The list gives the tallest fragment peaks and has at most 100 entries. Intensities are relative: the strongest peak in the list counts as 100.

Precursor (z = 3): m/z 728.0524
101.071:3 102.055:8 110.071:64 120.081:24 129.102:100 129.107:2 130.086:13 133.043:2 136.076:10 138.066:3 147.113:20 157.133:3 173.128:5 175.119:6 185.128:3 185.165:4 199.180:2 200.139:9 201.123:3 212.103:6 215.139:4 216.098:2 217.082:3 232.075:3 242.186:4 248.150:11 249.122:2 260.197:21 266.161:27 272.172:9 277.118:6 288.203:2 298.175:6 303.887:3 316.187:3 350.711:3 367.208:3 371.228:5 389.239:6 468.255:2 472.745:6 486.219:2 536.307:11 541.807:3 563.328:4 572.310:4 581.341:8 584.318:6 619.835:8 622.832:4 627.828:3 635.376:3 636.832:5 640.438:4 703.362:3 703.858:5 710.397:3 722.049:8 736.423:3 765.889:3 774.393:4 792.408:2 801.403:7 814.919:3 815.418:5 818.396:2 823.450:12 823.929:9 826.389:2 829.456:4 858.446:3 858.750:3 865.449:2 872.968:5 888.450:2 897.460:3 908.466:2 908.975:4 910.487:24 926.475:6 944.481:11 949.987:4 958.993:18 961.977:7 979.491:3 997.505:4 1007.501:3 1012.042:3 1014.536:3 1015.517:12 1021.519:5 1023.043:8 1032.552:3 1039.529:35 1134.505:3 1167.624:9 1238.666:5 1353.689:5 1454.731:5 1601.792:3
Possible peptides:
- HKTTIFTDAKESSTVFELK: 99%
Modifications: none | Monoisotopic mass: 2181.1317 Da | Precursor error: +1.7 ppm | Share of listed intensity explained: 84% | Cleavages seen: 18 of 18 | Stretches of unproven order: none
Fragment assignments: y1-H2O 129.102 | imm(H) 110.071 | y9 1039.529 | b2 266.161 | imm(F) 120.081 | y8 910.487 | y2 260.197 | y1 147.113 | y17++ 958.993 | y1-NH3 130.086 | y7 823.450 | b9 1015.517 | b8 944.481 | y4 536.307 | b2-H2O 248.150 | y10 1167.624 | int AK 200.139 | b15++ 823.929 | y11++ 619.835 | imm(E) 102.055 | y18++ 1023.043 | b5 581.341 | parent-H2O+++ 722.049 | y14++ 801.403 | b17++ 961.977 | b8++ 472.745 | y3 389.239 | y10++ 584.318 | b8-H2O 926.475 | int FE 277.118 | int TTI-H2O 298.175 | y13 1454.731 | y3-H2O 371.228 | y9-H2O 1021.519 | y12 1353.689 | b15-H2O++ 13C 815.418 | int TV-CO 173.128 | b11++ 636.832 | y11 1238.666 | b10++ 572.310 | int TI 215.139 | b5-H2O 563.328 | b7 829.456 | b9-H2O 997.505 | y2-H2O 242.186 | b14++ 774.393 | y16++ 13C 908.975 | y17-H2O++ 949.987 | y6 736.423 | b16++ 897.460 | int TD 217.082 | y14 1601.792 | b6-H2O 710.397 | b3 367.208 | b11-H2O++ 627.828 | b15-H2O++ 814.919 | y5 635.376 | int TV 201.123 | y18-NH3++ 1014.536 | int TTI 316.187 | b4 468.255 | y16++ 908.466 | y14-H2O++ 792.408 | b16-H2O++ 888.450 | int FT 249.122

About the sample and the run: In terms of species, the sample is from Homo sapiens. Conditions of this sample: material: right atrium biopsy; clinical group: mitral valve regurgitation; fraction: 10. The peptides result from digestion with trypsin. Acquisition: HCD on Q Exactive.